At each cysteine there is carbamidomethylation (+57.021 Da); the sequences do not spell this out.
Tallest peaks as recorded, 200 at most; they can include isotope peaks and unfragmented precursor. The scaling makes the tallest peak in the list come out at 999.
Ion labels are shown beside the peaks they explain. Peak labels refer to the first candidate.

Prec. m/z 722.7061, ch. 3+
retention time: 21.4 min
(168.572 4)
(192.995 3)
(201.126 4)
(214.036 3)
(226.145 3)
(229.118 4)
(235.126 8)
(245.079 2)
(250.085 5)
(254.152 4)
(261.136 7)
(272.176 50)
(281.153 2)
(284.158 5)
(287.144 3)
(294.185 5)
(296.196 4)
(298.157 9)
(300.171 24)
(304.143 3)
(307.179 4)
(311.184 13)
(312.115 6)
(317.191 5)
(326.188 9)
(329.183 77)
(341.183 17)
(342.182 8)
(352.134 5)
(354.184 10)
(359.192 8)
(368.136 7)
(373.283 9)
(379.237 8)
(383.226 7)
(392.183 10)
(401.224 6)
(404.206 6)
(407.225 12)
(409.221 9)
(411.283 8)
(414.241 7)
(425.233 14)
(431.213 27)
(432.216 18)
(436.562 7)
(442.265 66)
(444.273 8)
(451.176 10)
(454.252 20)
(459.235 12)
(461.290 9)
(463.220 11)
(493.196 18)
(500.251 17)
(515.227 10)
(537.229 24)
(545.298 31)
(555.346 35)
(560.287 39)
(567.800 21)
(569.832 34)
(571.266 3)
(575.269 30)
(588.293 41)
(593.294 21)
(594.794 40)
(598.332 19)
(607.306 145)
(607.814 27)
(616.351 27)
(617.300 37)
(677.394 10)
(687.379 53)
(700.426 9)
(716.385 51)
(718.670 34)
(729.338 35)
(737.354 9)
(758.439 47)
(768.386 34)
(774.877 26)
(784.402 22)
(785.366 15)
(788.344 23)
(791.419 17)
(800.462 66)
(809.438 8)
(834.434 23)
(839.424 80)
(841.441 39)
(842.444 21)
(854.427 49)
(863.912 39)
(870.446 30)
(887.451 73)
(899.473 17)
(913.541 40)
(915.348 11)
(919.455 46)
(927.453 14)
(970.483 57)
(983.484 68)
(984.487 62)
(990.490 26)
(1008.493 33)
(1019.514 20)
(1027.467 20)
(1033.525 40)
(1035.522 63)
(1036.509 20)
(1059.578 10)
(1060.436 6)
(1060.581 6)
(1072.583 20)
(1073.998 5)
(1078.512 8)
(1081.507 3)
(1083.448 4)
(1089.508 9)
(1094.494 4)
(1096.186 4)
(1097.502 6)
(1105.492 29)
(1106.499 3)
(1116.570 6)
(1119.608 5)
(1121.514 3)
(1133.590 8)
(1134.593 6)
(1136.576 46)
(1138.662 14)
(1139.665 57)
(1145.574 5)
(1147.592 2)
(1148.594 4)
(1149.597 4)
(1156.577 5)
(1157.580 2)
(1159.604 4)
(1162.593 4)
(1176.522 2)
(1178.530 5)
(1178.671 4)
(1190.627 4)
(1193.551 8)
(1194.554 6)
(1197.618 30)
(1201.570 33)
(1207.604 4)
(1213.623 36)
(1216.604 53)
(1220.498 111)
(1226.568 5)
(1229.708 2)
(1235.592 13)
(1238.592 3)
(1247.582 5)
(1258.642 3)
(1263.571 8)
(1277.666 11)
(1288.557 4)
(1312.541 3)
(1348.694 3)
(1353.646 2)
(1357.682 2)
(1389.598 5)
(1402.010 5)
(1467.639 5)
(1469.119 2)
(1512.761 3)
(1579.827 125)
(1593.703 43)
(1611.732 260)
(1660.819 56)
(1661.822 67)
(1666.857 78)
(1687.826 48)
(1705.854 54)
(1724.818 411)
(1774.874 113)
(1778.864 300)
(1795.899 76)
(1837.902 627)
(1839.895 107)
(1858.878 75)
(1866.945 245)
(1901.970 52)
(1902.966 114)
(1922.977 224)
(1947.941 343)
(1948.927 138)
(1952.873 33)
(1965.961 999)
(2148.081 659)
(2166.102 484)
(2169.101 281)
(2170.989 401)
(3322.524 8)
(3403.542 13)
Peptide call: unidentified
Precursor neutral mass: 2165.096 Da

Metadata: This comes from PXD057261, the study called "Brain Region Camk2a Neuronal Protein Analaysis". Source species: Mus musculus. Experimental condition: extract: BONCAT-labelled protein enrichment (DBCO beads). Cleavage enzyme: trypsin. The experiment used timsTOF Pro as its mass spectrometer.